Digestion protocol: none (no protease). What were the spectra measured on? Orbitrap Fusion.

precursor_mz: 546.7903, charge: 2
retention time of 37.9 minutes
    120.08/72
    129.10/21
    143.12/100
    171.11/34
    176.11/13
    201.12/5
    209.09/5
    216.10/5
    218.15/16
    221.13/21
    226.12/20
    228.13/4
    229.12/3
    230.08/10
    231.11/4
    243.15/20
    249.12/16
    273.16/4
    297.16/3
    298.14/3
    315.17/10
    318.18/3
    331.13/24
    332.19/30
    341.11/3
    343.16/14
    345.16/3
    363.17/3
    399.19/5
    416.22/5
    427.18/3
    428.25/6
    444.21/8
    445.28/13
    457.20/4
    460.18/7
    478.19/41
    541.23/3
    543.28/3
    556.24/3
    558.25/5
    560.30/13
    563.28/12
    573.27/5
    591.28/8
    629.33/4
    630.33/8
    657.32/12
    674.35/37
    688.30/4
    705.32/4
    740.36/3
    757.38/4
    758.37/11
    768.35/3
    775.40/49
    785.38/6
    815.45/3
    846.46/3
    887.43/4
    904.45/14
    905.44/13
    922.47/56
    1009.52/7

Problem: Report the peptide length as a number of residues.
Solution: Its length is 10 residues.

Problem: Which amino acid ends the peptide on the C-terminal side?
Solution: Alanine [A].

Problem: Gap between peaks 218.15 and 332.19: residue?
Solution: The residue matching the gap of 114.04 is asparagine (N), residue mass 114.04.

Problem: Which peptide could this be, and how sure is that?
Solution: {"AVFTNDINKA": "almost certain"}

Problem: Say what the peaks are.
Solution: 120.08 = immonium F; 143.12 = a2; 171.11 = b2; 201.12 = y2-NH3; 216.10 = TN internal; 218.15 = y2; 221.13 = FT-CO internal; 228.13 = IN internal; 229.12 = DI internal; 230.08 = ND internal; 231.11 = FT-H2O internal; 243.15 = NK internal; 249.12 = FT internal; 315.17 = y3-NH3; 318.18 = b3; 331.13 = TND internal; 332.19 = y3; 343.16 = NDI internal; 345.16 = FTN-H2O internal; 363.17 = FTN internal; 428.25 = y4-NH3; 444.21 = TNDI internal; 445.28 = y4; 457.20 = NDIN internal; 478.19 = FTND internal; 543.28 = y5-NH3; 560.30 = y5; 657.32 = y6-NH3; 674.35 = y6; 757.38 = y7-H2O; 758.37 = y7-NH3; 775.40 = y7; 904.45 = y8-H2O; 905.44 = y8-NH3; 922.47 = y8